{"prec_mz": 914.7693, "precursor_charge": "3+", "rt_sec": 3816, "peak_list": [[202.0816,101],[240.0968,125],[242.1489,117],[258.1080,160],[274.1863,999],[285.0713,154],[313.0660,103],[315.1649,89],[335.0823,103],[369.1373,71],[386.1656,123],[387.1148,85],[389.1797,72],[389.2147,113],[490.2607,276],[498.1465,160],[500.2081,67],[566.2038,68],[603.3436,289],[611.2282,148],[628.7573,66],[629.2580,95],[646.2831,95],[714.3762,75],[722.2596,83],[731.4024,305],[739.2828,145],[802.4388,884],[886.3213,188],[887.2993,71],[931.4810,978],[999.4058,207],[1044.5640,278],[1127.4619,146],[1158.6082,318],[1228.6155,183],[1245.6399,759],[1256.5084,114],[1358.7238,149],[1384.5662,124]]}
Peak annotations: 202.0816 is int. SN, 240.0968 is int. QE-H2O, 242.1489 is int. QL, 258.1080 is int. QE, 274.1863 is y2, 285.0713 is a2, 313.0660 is b2, 315.1649 is int. ISN, 335.0823 is int. C[+45.9877]GQ, 386.1656 is int. QEQ, 389.2147 is y3, 490.2607 is y4, 498.1465 is b4, 603.3436 is y5, 611.2282 is b5, 714.3762 is y6-NH3, 722.2596 is b6-NH3, 731.4024 is y6, 739.2828 is b6, 802.4388 is y7, 886.3213 is b7, 931.4810 is y8, 999.4058 is b8, 1044.5640 is y9, 1127.4619 is b9, 1158.6082 is y10, 1228.6155 is y11-NH3, 1245.6399 is y11, 1256.5084 is b10, 1358.7238 is y12, 1384.5662 is b11
Best hit: YC[+45.9877]GQLQM[+15.9949]IQEQISNLEAQITDVR
Estimated confidence: 90%
Also possible: none
Source protein: Keratin, type I cytoskeletal 9 (KRT9, P35527) | Location: 405-427 | Taxon: Homo sapiens | Observed mass: 2741.286 Da

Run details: The biological source of the sample is Drosophila melanogaster. Sample conditions: material: larval hemolymph; genotype: fat body Mgat2-V5-TurboID (Golgi-targeted); treatment: wing disc ablation. Proteins were digested with trypsin. Setup: Q Exactive, HCD.